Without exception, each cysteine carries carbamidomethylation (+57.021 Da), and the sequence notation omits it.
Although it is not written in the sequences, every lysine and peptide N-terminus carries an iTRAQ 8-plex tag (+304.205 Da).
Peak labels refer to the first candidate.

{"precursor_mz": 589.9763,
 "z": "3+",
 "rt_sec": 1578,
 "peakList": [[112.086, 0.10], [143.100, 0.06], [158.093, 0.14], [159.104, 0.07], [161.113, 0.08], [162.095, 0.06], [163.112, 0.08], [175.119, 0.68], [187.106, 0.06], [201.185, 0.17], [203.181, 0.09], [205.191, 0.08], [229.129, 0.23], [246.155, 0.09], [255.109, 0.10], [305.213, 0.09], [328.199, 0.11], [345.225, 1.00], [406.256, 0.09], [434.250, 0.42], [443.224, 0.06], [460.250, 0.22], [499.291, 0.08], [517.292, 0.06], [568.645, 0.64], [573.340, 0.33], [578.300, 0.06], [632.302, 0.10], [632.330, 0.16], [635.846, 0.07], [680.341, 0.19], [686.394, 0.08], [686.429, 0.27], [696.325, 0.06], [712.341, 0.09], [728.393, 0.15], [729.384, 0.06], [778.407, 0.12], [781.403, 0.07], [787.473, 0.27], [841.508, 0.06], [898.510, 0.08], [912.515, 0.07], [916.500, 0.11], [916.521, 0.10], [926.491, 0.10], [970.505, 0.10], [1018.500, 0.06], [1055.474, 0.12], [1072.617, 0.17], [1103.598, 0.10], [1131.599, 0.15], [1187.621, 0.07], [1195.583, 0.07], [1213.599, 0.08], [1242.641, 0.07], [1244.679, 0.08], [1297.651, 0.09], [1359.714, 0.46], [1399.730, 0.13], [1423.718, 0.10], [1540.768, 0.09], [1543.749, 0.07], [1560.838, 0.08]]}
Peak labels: {"y1 +R": 175.119, "y2 +A": 246.155, "y3 +V": 345.225, "y4 +D": 460.250, "y5 +I": 573.340, "y6 +L": 686.429, "y7 +T": 787.473, "y8 +E": 916.500, "y9 +R": 1072.617, "y10 +D": 1187.621, "b1 +E": 434.250, "b3 +M(ox)D": 696.325, "b7": 1195.583, "b9 +ID": 1423.718, "y1-NH3": 158.093, "y2-NH3": 229.129, "y3-NH3": 328.199, "y4-NH3": 443.224, "y8-H2O": 898.510, "b2-CH4SO": 517.292, "b7-CH4SO": 1131.599, "b8-CH4SO": 1244.679, "b9-CH4SO": 1359.714, "a1": 406.256, "prec-CH4SO+++": 568.645, "immonium R-NH3": 112.086, "whole tag": 305.213}
First choice: EM(ox)DRETLIDVAR
Estimated probability: 99%
Lower-ranked matches: none found
Molecular formula: C66[13C]7H126N21[15N]O26S; Monoisotopic mass: 1766.9140 Da; Intensity explained: 64%; Cleavages seen: 11 of 11; Precursor neutral mass: 1766.907 Da; Order not shown by the fragments: none

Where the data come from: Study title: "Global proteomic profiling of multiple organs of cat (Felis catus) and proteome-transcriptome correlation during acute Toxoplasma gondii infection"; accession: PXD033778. The material is from Felis catus. Sample details: time: 7 days post-infection. Enzyme used for proteolysis: trypsin. Run on TripleTOF 5600.